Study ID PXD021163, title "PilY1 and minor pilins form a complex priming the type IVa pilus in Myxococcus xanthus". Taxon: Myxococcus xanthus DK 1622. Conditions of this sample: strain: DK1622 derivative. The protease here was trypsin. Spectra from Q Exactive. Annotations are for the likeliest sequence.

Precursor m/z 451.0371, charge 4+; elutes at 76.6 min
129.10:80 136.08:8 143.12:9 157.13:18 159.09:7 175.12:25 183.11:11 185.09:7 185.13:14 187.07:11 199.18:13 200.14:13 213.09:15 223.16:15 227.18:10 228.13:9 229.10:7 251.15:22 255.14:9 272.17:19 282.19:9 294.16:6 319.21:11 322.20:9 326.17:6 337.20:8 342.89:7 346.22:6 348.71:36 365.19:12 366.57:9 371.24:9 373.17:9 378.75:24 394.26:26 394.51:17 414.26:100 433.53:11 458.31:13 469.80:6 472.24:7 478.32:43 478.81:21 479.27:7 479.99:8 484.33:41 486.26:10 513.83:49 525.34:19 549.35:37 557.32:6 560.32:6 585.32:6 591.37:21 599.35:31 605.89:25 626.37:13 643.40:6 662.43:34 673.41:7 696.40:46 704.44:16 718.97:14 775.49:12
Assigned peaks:
y1: 175.12
y6: 643.40
y6^2+: 322.20
y7^2+: 378.75
y8^2+: 414.26
y9^3+: 319.21
y10^2+: 513.83
y10^3+: 342.89
y11^2+: 549.35
y11^3+: 366.57
y12^2+: 605.89
y13^2+: 662.43
y14^2+: 718.97
y15^3+: 525.34
y15^4+: 394.26
b3: 228.13
b4: 365.19
b6: 591.37
b7: 704.44
y6-NH3: 626.37
y9-NH3^2+: 469.80
a3: 200.14
a4: 337.20
LA-CO internal: 157.13
LA internal: 185.13
LL-CO internal: 199.18
HL-CO internal: 223.16
LL internal: 227.18
HL internal: 251.15
GVH internal: 294.16
y15^4+ iso1: 394.51
Proposed sequence: AGVHLLLAAKALAALRGR 0.99
Theoretical neutral mass: 1800.1210 Da | Intensity explained: 53% | Bonds covered: 11 of 17 | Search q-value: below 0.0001 | Protein: Transcriptional regulator (MXAN_2475, Q1D9H8) | Location: 267-284 | Measured neutral mass: 1800.119 Da | Order not fixed by the main ion series: A1-V3, A13-G17